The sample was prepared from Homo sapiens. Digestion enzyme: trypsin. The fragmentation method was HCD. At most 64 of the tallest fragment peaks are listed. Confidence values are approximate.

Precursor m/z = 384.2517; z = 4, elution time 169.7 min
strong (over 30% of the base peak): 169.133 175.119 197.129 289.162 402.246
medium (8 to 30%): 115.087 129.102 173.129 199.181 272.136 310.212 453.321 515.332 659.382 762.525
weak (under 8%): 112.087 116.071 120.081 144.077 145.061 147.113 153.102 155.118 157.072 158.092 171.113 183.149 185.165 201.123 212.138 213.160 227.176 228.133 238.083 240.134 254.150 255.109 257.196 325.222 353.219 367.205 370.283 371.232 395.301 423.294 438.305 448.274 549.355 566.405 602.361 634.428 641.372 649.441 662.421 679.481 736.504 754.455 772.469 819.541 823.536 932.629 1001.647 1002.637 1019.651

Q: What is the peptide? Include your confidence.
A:
  KKPVPVLLGSLLNR: 99%

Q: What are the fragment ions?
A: 112.087 [immonium R-NH3], 129.102 [b2++], 145.061 [internal-GS], 158.092 [y1-NH3+], 169.133 [internal-PV-CO], 171.113 [internal-LG], 173.129 [internal-SL-CO], 175.119 [y1+], 185.165 [internal-VL-CO], 197.129 [internal-PV], 199.181 [internal-LL-CO], 201.123 [internal-SL], 213.160 [internal-VL], 227.176 [internal-LL], 228.133 [internal-LN], 257.196 [b2+], 272.136 [y2-NH3+], 289.162 [y2+], 310.212 [internal-PVL], 325.222 [b6++], 371.232 [internal-LLGS], 402.246 [y3+], 423.294 [internal-PVLL], 438.305 [b8++], 453.321 [b4+], 515.332 [y4+], 602.361 [y5+], 641.372 [y6-H2O+], 649.441 [b6+], 659.382 [y6+], 754.455 [y7-H2O+], 762.525 [b7+], 772.469 [y7+], 932.629 [b9+], 1001.647 [b10-H2O+], 1002.637 [b10-NH3+], 1019.651 [b10+]

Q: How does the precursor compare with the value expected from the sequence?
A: Calculated m/z: 384.2514; error: +0.7 ppm.